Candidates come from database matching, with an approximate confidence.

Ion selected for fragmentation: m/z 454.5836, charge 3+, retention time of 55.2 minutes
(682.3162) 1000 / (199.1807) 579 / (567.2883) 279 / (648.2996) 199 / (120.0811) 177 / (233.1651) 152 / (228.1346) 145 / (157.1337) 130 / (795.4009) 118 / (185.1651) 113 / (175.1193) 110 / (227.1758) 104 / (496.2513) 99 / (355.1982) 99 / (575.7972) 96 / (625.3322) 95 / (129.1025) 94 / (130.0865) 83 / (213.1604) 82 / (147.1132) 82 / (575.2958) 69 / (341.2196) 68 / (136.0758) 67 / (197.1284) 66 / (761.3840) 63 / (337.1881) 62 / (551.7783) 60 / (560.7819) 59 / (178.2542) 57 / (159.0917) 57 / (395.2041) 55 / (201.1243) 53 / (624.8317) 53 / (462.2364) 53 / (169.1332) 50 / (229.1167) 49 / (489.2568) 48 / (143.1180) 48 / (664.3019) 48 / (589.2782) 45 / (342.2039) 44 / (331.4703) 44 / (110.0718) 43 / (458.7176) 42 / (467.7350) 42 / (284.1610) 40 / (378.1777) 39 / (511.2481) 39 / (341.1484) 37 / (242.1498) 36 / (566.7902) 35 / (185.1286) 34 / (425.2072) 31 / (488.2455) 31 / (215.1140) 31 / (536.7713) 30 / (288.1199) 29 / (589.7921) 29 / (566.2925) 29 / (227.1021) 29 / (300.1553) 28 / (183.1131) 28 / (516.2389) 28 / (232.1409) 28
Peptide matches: unidentified

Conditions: The biological material was derived from Moorella thermoacetica ATCC 39073. Proteomics of the Moorella thermoacetica-CdS photosynthetic biohybrid system, aiming to clarify electron transport, CO2 fixation and energy production. Sample details: strain: ATCC 39073. Digested with trypsin. Which instrument and fragmentation? Orbitrap Fusion Lumos and HCD.